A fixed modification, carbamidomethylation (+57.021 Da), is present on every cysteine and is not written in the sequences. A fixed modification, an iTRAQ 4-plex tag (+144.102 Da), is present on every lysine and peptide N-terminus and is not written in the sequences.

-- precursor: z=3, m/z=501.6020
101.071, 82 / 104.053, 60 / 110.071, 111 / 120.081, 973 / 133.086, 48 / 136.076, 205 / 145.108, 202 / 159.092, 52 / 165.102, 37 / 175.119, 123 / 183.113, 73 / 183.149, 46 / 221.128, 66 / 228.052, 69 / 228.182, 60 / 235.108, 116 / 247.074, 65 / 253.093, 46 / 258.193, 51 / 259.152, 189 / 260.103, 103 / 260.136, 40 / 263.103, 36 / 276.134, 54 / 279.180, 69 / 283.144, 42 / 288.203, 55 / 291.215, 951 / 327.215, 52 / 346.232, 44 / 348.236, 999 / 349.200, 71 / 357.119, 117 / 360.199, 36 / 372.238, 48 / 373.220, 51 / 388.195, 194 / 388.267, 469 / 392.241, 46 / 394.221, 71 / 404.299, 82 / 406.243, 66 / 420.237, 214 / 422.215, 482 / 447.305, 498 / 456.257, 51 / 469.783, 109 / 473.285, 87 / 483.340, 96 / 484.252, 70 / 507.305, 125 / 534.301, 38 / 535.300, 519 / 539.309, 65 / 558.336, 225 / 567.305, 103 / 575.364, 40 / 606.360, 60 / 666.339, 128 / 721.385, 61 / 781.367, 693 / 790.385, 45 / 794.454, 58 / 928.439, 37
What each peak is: 101.071 immonium Q; 104.053 immonium M; 120.081 immonium F; 136.076 immonium Y; 145.108 cleaved tag; 235.108 internal DF-CO; 247.074 internal MD; 259.152 b1+; 263.103 internal DF; 276.134 internal FQ; 291.215 y1+; 348.236 y2+; 394.221 a2+; 422.215 b2+; 447.305 y3+; 507.305 a3+; 535.300 b3+; 558.336 y4-NH3+; 575.364 y4+; 666.339 b4+; 781.367 b5+; 928.439 b6+
Ranking:
1) NYIMDFQVGK	firm, 99%
Modified residues: only the fixed ones
Formula: C63[13C]6H107N15[15N]2O18S
Monoisotopic mass: 1501.7843 Da
Matched intensity: 66%
Bonds covered: 9 of 9
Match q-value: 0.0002
Protein match: Retinol-binding protein 1 (Rbp1, Q00915)
Position in protein: 60-69
Organism: Mus musculus
Measured neutral mass: 1501.784 Da
Residues the ladder does not order: none

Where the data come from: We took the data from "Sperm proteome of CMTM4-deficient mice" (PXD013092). The sample was taken from Mus musculus. The sample: material: sperm; itraq mix: Cmtm4 knockout and wild type. Digestion: trypsin. The instrument was Q Exactive.